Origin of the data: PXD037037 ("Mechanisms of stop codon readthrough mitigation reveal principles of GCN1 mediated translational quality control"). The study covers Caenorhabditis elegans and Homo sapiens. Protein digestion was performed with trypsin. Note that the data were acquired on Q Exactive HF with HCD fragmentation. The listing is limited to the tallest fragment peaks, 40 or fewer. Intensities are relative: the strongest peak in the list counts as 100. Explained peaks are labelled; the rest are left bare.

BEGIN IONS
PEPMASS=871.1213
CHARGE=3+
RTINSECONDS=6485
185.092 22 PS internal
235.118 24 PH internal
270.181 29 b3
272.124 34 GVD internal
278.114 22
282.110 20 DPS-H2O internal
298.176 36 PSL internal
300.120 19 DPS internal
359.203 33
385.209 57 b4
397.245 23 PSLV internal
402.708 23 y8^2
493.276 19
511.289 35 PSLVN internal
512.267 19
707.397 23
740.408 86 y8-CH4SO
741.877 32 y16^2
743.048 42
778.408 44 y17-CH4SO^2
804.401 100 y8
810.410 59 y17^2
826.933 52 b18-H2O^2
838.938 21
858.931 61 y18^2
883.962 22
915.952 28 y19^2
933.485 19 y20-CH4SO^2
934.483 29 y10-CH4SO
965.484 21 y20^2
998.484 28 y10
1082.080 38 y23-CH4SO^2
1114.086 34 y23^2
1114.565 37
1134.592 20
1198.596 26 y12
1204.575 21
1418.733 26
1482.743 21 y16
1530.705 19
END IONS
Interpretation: LGVDPSLVNPHGGAVSIGHPIGM[Oxidation]SGAR (high)
Mods: oxidation on M23
Theoretical neutral mass: 2610.3337 Da
Cleavages seen: 10 of 26
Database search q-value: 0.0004
Protein: Acetyl-CoA acetyltransferase homolog, mitochondrial (kat-1, Q22100)
Location: 347-373
Neutral mass: 2610.342 Da